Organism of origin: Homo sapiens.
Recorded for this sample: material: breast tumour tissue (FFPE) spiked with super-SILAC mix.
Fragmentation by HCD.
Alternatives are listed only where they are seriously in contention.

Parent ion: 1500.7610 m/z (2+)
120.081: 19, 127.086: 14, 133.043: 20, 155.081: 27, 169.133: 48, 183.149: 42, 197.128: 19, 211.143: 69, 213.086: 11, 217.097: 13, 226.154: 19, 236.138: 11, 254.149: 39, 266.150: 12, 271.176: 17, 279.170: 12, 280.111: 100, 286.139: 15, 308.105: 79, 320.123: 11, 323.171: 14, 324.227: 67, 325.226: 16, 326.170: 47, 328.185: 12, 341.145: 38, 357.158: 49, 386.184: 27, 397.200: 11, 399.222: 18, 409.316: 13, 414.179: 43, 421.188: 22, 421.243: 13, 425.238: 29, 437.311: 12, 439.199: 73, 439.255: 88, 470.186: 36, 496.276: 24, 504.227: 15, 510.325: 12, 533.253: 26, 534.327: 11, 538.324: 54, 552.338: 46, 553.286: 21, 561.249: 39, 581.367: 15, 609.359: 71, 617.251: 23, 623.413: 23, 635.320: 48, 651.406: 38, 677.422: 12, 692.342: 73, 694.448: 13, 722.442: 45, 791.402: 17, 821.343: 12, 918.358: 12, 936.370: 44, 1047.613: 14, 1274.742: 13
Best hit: LPIIDVAPLDVGAPDQEFGFDVGPVC[Carbamidomethyl]FL (prob. 0.90)
Modified residues: carbamidomethylation on C26 | Elemental formula: C140H210N30O41S | Theoretical neutral mass: 2999.4990 Da | Error: +2.8 ppm | Intensity explained: 66% | Bond coverage: 13 of 27 | Taxon: Homo sapiens
Peak identities:
120.08 → Imm-F
133.04 → Imm-C(cam)
183.15 → a2
211.14 → b2
254.15 → int. VGP
279.17 → y2
286.14 → int. DVA
320.12 → int. GFD
324.23 → b3
326.17 → int. PLD
328.19 → int. IDV
341.15 → int. PDQ
357.16 → int. PVC[Carbamidomethyl]
399.22 → int. IDVA
409.32 → a4
414.18 → int. GPVC[Carbamidomethyl]
421.19 → y3-H2O
425.24 → int. PLDV
437.31 → b4
439.20 → y3
439.26 → int. PIID
470.19 → int. PDQE
504.23 → int. PVC[Carbamidomethyl]F
534.33 → b5-H2O
538.32 → int. PIIDV
552.34 → b5
609.36 → int. PIIDVA
617.25 → int. PDQEF
623.41 → a6
635.32 → y5
651.41 → b6
692.34 → y6
694.45 → a7
722.44 → b7
791.40 → y7
1047.61 → b10
1274.74 → b13